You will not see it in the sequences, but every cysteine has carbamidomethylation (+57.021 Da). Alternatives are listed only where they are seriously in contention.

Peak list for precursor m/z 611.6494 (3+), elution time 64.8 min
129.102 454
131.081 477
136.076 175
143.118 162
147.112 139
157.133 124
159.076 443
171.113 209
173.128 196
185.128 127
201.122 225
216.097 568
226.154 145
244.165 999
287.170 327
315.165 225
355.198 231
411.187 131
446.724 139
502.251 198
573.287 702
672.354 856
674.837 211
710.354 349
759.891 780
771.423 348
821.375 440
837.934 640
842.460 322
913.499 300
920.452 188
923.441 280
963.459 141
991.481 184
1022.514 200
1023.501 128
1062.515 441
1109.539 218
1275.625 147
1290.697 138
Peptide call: SAGVVAGQEVAAVVAEEPK with a sodium ion in place of a proton (+21.982 Da) (unlocalised) (confidence 90%)
Protein's organism: Nasonia vitripennis | Measured neutral mass: 1831.926 Da
Fragment assignments: 129.102 y1-H2O | 131.081 a2 | 143.118 VA-CO internal | 147.112 y1 | 159.076 b2 | 171.113 VA internal | 216.097 b3 | 226.154 y2-H2O | 244.165 y2 | 287.170 a4 | 315.165 b4 | 355.198 y3-H2O | 502.251 y4 | 573.287 y5 | 672.354 y6 | 674.837 y13²⁺ | 710.354 y14²⁺ | 759.891 y15²⁺ | 771.423 y7 | 821.375 b9 | 837.934 y17²⁺ | 842.460 y8 | 913.499 y9 | 991.481 b11 | 1062.515 b12

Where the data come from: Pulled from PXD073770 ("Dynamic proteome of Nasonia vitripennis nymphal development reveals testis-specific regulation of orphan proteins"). Organism: Nasonia vitripennis. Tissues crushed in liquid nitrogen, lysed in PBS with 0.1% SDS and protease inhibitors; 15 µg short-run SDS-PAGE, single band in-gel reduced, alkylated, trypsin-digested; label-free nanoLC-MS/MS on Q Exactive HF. Digest: trypsin. Source instrument: Q Exactive HF.